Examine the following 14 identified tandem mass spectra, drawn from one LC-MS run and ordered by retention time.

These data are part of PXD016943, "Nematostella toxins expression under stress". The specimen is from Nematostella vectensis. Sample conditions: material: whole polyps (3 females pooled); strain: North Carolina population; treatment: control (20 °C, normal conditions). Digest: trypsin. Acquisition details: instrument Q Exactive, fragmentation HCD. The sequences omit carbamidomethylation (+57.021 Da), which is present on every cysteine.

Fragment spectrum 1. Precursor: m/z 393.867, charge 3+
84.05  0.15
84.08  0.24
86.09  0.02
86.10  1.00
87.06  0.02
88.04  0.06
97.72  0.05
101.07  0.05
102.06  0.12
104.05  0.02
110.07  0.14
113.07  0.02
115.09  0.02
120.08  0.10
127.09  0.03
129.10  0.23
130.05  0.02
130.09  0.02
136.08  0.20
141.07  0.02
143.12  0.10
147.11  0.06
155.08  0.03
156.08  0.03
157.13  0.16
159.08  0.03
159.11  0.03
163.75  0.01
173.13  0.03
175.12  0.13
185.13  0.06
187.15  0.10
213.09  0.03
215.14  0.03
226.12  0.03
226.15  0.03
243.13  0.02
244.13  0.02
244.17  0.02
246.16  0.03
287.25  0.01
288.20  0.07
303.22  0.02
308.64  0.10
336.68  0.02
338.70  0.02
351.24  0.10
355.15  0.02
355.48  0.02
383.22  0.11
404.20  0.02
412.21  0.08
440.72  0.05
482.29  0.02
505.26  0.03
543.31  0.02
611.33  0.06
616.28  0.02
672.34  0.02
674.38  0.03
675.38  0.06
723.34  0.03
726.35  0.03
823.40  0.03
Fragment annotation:
175.12  y1 +R
246.16  y2 +A
383.22  y3 +H
482.29  y4 +V
611.33  y5 +E
726.35  y6 +D
412.21  y7^2+ +P
440.72  y8^2+ +G
185.13  b2 +LA
157.13  a2
127.09  internal-GP-28
155.08  internal-GP
213.09  internal-PD
84.05  E-18 immonium
86.10  L/I immonium
88.04  D immonium
102.06  E immonium
110.07  H immonium
Match: LADGPDEVHAR [0.99]
PTMs: none
Taxon: Nematostella vectensis

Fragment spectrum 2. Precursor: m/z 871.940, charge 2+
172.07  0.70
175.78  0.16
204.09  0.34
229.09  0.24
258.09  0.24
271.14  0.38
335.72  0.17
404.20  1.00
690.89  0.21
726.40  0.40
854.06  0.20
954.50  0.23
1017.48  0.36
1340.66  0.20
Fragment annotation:
404.20  y3 +PCK
726.40  y6 +PPK
172.07  b2 +GN
271.14  b3 +V
1017.48  b10
229.09  internal-NN
258.09  internal-PC
Match: GNVAGDFKNNPPKPCK [0.90]
PTMs: only the fixed ones

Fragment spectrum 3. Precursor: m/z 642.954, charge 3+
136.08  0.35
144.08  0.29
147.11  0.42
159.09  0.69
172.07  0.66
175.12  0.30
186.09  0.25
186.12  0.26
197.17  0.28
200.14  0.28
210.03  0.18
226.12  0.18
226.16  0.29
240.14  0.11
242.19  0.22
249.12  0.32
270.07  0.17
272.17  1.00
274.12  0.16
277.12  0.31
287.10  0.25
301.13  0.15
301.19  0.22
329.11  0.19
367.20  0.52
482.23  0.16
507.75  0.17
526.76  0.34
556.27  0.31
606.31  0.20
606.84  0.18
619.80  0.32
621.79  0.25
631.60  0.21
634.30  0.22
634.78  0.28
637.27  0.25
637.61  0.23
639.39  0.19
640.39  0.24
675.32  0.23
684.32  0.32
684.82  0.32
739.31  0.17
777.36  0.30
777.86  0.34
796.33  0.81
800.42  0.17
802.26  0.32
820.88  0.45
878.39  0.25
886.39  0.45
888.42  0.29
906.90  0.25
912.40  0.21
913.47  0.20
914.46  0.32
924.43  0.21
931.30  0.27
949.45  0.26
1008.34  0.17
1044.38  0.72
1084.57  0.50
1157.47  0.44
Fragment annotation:
147.11  y1 +K
367.20  y3 +GY
482.23  y4 +D
739.31  y6 +PC
796.33  y7 +G
924.43  y8 +K
526.76  y9^2+ +K
619.80  y11^2+ +AD
684.32  y12^2+ +E
777.36  y13^2+ +W
820.88  y14^2+ +S
878.39  y15^2+ +D
906.90  y16^2+ +G
172.07  b2 +NG
287.10  b3 +D
675.32  y12-18^2+
270.07  b3-17
634.30  b12-18^2+
634.78  b12-17^2+
144.08  a2
637.27  precursor-17^3+
186.12  internal-KG
274.12  internal-SW
136.08  Y immonium
159.09  W immonium
684.82  y12^2+ isotope
777.86  y13^2+ isotope
Match: NGDSWEADKKGPCDGYK [0.99]
PTMs: only the fixed ones
Taxon: Nematostella vectensis

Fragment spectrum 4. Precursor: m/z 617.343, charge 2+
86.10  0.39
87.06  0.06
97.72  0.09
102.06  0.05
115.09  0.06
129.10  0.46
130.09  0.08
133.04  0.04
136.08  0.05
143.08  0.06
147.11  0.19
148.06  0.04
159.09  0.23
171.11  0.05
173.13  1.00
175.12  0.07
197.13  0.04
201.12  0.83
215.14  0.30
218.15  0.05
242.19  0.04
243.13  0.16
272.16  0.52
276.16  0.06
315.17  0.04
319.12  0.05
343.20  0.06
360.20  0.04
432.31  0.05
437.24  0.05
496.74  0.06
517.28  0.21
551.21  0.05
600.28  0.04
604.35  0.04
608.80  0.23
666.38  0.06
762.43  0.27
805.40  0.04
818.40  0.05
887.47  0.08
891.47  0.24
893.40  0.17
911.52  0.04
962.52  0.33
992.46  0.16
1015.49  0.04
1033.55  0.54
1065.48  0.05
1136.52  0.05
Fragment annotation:
147.11  y1 +K
762.43  y7
891.47  y8 +E
962.52  y9 +A
1033.55  y10 +A
517.28  y10^2+
201.12  b2 +SL
272.16  b3 +A
343.20  b4 +A
129.10  y1-18
130.09  y1-17
437.24  y8-18^2+
173.13  a2
115.09  internal-AA-28
143.08  internal-AA
215.14  internal-EL-28
242.19  internal-LK
243.13  internal-EL
86.10  L/I immonium
102.06  E immonium
Match: SLAAESASELKK [0.90]
PTMs: none
Taxon: Nematostella vectensis

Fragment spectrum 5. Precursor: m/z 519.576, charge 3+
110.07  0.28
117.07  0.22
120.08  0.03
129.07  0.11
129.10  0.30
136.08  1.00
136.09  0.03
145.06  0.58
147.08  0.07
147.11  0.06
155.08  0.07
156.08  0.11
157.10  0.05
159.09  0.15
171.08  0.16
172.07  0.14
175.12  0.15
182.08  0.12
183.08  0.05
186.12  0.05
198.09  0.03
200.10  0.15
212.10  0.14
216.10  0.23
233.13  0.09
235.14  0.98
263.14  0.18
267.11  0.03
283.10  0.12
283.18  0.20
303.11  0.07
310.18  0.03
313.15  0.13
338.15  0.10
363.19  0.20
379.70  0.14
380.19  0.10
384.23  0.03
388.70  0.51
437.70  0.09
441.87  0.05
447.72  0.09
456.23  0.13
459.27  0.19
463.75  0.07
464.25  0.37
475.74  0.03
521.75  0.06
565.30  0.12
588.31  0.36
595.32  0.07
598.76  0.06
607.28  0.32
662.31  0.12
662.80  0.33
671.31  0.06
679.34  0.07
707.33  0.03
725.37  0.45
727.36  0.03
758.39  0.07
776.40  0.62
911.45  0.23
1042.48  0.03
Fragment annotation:
175.12  y1 +R
459.27  y4 +ANV
588.31  y5 +E
725.37  y6 +H
363.19  y6^2+
911.45  y7 +W
456.23  y7^2+
1042.48  y8 +M
521.75  y8^2+
607.28  y10^2+ +GN
671.31  y11^2+ +Q
145.06  b2 +SG
216.10  b3 +A
447.72  y7-17^2+
662.31  y11-18^2+
662.80  y11-17^2+
198.09  b3-18
117.07  a2
303.11  internal-GNM
338.15  internal-HEA
110.07  H immonium
159.09  W immonium
Match: SGAQGNMWHEANVR [0.99]
PTMs: none
Taxon: Nematostella vectensis

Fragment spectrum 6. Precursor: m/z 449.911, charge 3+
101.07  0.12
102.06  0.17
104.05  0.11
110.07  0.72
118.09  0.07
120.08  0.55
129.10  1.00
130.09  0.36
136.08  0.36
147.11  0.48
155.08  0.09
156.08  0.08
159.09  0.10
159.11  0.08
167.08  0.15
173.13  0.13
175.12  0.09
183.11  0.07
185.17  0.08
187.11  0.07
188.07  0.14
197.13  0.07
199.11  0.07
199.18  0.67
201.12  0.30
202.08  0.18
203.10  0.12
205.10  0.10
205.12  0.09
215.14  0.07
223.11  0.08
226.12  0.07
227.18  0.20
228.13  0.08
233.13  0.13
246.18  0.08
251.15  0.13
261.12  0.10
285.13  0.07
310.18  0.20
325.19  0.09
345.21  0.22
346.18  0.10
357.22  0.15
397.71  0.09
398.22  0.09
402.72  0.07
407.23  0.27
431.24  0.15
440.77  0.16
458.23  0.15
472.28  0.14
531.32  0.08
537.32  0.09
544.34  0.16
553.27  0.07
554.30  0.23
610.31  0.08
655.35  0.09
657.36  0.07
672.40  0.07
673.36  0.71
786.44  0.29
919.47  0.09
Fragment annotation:
147.11  y1 +K
310.18  y2 +Y
407.23  y3 +P
554.30  y4 +F
346.18  y5^2+ +H
402.72  y6^2+ +L
919.47  y7 +D
610.31  y10^2+ +SNV
657.36  b6
397.71  b7^2+ +H
129.10  y1-18
130.09  y1-17
199.11  b2-17
398.22  internal-LHF
110.07  H immonium
120.08  F immonium
136.08  Y immonium
Match: KSNVDLHFPYK [0.99]
PTMs: none
Taxon: Nematostella vectensis

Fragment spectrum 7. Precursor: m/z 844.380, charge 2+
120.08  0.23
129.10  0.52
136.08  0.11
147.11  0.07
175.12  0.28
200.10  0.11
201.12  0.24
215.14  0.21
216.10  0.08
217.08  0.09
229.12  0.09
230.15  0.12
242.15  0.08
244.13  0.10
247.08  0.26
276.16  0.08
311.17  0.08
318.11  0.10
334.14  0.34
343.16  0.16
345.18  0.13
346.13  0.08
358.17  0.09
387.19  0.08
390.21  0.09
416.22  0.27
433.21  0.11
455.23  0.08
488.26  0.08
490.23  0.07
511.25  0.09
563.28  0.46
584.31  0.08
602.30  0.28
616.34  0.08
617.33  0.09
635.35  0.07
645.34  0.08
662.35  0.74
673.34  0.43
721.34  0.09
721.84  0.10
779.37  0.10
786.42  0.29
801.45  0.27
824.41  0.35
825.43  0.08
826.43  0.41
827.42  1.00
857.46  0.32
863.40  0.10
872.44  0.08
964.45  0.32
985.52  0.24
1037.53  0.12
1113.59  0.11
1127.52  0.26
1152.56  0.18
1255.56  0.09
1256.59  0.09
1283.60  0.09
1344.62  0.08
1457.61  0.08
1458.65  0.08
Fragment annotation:
147.11  y1 +K
276.16  y2 +E
824.41  y7
1037.53  y9 +NV
1152.56  y10 +D
1283.60  y11 +M
721.34  y13^2+ +AS
247.08  b2 +MD
318.11  b3 +A
129.10  y1-18
387.19  y3-18
120.08  F immonium
Match: MDASMDNVGFSKEEK [0.90]
PTMs: none
Taxon: Nematostella vectensis

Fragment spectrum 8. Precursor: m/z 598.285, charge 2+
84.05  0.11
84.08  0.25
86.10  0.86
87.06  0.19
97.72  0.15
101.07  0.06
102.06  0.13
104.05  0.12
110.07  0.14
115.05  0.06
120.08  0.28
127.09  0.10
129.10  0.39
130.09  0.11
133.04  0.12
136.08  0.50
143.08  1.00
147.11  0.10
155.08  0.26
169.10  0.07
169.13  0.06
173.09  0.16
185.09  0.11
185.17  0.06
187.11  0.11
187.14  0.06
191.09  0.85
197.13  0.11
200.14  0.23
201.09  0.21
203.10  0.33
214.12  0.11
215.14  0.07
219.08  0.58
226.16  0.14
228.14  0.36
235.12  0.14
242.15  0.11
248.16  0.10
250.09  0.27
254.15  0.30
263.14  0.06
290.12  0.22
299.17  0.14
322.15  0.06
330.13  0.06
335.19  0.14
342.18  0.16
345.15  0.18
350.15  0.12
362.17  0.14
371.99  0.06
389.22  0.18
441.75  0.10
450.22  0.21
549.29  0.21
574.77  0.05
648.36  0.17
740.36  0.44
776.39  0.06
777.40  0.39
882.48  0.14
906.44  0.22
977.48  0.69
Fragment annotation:
147.11  y1 +K
248.16  y2 +T
335.19  y3 +S
450.22  y4 +D
549.29  y5 +V
648.36  y6 +V
777.40  y7 +E
906.44  y8 +E
977.48  y9 +A
219.08  b2 +SM
290.12  b3 +A
129.10  y1-18
130.09  y1-17
191.09  a2
330.13  internal-AEE
84.05  E-18 immonium
84.08  K-17 immonium
102.06  E immonium
104.05  M immonium
Match: SMAEEVVDSTK [0.99]
PTMs: none
Taxon: Nematostella vectensis

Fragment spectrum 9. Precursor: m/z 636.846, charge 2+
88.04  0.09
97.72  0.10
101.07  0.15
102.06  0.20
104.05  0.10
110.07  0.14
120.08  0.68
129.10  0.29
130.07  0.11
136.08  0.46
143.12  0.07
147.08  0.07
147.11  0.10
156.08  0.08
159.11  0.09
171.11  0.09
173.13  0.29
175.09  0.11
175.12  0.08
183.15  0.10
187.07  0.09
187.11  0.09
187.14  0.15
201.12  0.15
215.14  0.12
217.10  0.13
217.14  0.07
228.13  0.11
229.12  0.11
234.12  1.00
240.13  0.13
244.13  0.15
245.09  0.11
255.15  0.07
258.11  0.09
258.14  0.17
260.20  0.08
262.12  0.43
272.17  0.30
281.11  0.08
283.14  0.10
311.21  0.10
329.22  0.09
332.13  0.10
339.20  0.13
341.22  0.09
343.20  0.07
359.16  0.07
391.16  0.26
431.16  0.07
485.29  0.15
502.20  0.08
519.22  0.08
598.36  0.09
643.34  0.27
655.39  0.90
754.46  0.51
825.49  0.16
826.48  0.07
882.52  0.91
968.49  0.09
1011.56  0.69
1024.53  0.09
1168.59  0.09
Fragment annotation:
175.12  y1 +R
272.17  y2 +P
485.29  y4 +NV
598.36  y5 +I
655.39  y6 +G
754.46  y7 +V
825.49  y8 +A
882.52  y9 +G
1011.56  y10 +E
262.12  b2 +NF
391.16  b3 +E
519.22  b5 +GA
255.15  y2-17
245.09  b2-17
431.16  b4-17
502.20  b5-17
234.12  a2
143.12  internal-AV-28
171.11  internal-AV
187.07  internal-EG
228.13  internal-IN
258.11  internal-EGA
341.22  internal-AVGI
102.06  E immonium
120.08  F immonium
Match: NFEGAVGINVPR [0.99]
PTMs: none
Taxon: Nematostella vectensis

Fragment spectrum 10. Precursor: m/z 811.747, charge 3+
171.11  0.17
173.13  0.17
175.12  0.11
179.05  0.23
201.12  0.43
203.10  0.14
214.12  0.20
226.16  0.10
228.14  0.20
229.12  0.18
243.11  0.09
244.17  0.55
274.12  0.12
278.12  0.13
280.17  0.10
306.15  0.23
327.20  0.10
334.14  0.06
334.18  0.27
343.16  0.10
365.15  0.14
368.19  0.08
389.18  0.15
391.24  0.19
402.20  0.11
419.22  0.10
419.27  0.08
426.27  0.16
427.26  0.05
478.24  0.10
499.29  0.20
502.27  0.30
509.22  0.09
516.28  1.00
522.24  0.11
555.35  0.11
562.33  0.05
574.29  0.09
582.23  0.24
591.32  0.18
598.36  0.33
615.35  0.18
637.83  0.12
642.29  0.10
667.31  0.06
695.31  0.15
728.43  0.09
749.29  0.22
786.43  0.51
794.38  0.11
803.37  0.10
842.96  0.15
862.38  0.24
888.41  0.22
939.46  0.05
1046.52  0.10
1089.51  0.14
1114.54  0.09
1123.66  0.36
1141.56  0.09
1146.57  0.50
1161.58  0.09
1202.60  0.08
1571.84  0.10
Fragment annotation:
244.17  y2 +PK
391.24  y3 +F
1146.57  y10
637.83  y11^2+ +K
1571.84  y14 +PSI
786.43  y14^2+
842.96  y15^2+ +I
171.11  b2 +LG
228.14  b3 +G
343.16  b4 +D
749.29  b7 +CM(ox)V
862.38  b8 +I
226.16  y2-18
426.27  internal-PSIK
Match: LGGDCM(ox)VIPSIKPEEEGTIFPK [0.90]
PTMs: oxidation on M6
Taxon: Nematostella vectensis

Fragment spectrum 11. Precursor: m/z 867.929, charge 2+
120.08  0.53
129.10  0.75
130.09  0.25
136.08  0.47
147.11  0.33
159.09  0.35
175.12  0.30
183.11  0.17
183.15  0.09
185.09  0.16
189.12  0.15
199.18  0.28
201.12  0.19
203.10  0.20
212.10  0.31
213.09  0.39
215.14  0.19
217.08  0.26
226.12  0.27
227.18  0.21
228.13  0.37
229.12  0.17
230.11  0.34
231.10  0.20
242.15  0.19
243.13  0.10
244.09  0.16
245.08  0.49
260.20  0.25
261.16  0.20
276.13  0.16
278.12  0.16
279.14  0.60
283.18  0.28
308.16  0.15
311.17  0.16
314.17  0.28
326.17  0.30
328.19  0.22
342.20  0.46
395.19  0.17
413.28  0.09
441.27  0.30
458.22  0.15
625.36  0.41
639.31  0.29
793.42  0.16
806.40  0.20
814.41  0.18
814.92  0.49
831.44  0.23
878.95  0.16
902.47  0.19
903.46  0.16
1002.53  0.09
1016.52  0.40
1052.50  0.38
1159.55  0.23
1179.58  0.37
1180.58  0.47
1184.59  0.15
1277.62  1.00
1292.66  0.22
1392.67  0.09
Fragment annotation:
147.11  y1 +K
260.20  y2 +L
1052.50  y8
1180.58  y9 +Q
1277.62  y10 +P
639.31  y10^2+
231.10  b2 +ET
458.22  b4 +LN
129.10  y1-18
130.09  y1-17
213.09  b2-18
326.17  b3-18
203.10  a2
120.08  F immonium
159.09  W immonium
Match: ETLNPQWSEQFDLK [0.90]
PTMs: none
Taxon: Nematostella vectensis

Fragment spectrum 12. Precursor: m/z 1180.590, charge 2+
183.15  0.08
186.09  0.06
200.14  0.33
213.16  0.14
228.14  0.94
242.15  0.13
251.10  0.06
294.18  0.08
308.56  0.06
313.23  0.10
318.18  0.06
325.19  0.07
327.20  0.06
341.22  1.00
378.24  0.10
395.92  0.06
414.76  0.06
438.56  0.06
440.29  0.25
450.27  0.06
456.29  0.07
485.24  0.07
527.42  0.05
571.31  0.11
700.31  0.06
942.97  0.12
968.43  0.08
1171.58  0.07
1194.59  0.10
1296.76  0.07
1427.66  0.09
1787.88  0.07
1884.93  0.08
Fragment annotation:
294.18  y2 +FK
450.27  y4 +GV
968.43  y8
1194.59  y10 +II
1787.88  y15
1884.93  y16 +P
942.97  y16^2+
242.15  b2 +IQ
1171.58  precursor-18^2+
Match: IQSFPIDEHVIIECNDGVFK [0.90]
PTMs: only the fixed ones
Taxon: Nematostella vectensis

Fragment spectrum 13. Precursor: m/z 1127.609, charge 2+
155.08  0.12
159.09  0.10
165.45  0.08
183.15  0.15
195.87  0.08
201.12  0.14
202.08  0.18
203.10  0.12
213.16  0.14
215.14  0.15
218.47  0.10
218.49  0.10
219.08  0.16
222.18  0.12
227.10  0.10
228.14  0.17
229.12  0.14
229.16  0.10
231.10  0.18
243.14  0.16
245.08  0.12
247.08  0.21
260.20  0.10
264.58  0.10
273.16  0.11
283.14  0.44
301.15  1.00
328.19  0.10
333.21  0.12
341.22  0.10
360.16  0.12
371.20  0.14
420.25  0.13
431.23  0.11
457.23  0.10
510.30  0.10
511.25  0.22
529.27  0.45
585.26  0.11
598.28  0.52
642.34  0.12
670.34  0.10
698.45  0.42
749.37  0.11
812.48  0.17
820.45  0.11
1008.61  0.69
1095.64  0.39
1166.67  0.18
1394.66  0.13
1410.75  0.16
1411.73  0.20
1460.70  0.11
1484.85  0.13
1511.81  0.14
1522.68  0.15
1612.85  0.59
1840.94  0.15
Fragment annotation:
260.20  y2 +IK
698.45  y6
812.48  y7 +N
1008.61  y9 +PV
1095.64  y10 +S
1166.67  y11 +A
1410.75  y13 +DE
1511.81  y14 +T
1612.85  y15 +T
1840.94  y17 +DI
202.08  b2 +NS
301.15  b3 +V
529.27  b5 +LD
642.34  b6 +I
283.14  b3-18
511.25  b5-18
273.16  a3
201.12  internal-LD-28
203.10  internal-TT
213.16  internal-VL
215.14  internal-IT
229.12  internal-LD
245.08  internal-DE
328.19  internal-VLD
Match: NSVLDITTDEASPVNPIDLIK [0.90]
PTMs: none
Taxon: Nematostella vectensis

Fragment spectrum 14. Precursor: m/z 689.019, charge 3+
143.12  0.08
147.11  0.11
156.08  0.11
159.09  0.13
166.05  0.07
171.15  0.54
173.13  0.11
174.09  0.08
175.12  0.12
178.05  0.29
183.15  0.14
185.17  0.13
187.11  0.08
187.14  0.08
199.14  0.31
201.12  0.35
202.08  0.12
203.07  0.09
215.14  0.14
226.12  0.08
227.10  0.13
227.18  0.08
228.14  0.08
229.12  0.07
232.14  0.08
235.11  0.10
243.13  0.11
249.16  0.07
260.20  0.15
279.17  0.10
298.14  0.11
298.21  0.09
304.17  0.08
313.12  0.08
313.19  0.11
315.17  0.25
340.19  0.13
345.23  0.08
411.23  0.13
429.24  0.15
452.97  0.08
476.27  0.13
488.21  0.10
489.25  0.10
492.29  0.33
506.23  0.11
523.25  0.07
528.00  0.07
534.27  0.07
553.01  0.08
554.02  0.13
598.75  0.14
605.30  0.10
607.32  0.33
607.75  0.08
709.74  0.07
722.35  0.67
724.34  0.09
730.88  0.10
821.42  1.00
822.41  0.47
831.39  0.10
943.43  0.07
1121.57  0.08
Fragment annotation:
175.12  y1 +R
232.14  y2 +G
345.23  y3 +I
492.29  y4 +F
607.32  y5 +D
304.17  y5^2+
722.35  y6 +D
821.42  y7 +V
1121.57  y10 +SNV
730.88  y13^2+ +PEL
199.14  b2 +VV
605.30  b6
831.39  b8 +PE
171.15  a2
298.14  internal-APE
313.19  internal-NVV
315.17  internal-LSN
340.19  internal-PEL
411.23  internal-APEL
Match: VVDGYAPELSNVVDDFIGR [0.99]
PTMs: none
Taxon: Nematostella vectensis